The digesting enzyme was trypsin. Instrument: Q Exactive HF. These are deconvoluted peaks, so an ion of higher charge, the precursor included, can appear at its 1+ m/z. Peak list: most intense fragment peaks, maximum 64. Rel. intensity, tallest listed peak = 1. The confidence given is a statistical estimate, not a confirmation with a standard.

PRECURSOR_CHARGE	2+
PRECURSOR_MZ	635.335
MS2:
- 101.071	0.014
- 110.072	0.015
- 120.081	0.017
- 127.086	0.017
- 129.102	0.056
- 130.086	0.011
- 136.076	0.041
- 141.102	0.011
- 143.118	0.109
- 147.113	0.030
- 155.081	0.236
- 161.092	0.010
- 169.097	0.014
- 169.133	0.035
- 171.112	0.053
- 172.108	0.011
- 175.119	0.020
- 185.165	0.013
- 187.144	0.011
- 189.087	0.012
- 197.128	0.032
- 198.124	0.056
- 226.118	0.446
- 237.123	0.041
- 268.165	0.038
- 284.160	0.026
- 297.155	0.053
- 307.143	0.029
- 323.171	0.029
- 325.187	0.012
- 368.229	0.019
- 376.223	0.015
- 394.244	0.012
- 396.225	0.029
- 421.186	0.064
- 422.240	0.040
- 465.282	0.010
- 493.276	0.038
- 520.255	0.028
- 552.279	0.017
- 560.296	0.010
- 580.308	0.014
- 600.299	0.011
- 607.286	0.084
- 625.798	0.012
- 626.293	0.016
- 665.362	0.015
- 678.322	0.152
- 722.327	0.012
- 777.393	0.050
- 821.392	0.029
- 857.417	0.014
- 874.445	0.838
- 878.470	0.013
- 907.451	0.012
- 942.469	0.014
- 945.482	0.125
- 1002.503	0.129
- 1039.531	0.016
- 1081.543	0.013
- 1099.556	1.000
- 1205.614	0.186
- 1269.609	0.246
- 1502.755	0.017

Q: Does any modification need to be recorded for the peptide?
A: Yes. Mods: carbamidomethylation on C12.

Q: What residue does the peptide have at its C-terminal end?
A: K, that is, lysine.

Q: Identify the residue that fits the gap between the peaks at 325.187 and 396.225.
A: Difference 71.038, in line with alanine (A) (residue mass 71.037).

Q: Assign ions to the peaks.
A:
147.11	y(1)
307.14	y(2)
421.19	y(3)
520.26	y(4)
607.29	y(5)
678.32	y(6)
777.39	y(7)
874.45	y(8)
945.48	y(9)
1002.50	y(10)
1099.56	y(11)
171.11	b(2)
268.17	b(3)
325.19	b(4)
396.23	b(5)
493.28	b(6)
129.10	y(1)-H2O
130.09	y(1)-NH3
857.42	y(8)-NH3
1081.54	y(11)-H2O
143.12	a(2)
368.23	a(5)
465.28	a(6)
127.09	internal PG-CO
141.10	internal AP-CO
155.08	internal PG
169.10	internal AP
169.13	internal VP-CO
197.13	internal VP
226.12	internal PGA
323.17	internal PGAP
422.24	internal PGAPV

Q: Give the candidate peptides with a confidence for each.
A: AVPGAPVASVNC[Carbamidomethyl]K
How sure: almost certain, 99%

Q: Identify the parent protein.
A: Topless-related protein 3 (TPR3, Q84JM4), residues 685 to 697 (other genes whose proteins hold it: 3).

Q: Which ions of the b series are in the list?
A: b2, b3, b4, b5 and b6.

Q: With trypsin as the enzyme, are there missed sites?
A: It has none.

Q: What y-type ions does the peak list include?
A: y1, y2, y3, y4, y5, y6, y7, y8, y9, y10 and y11.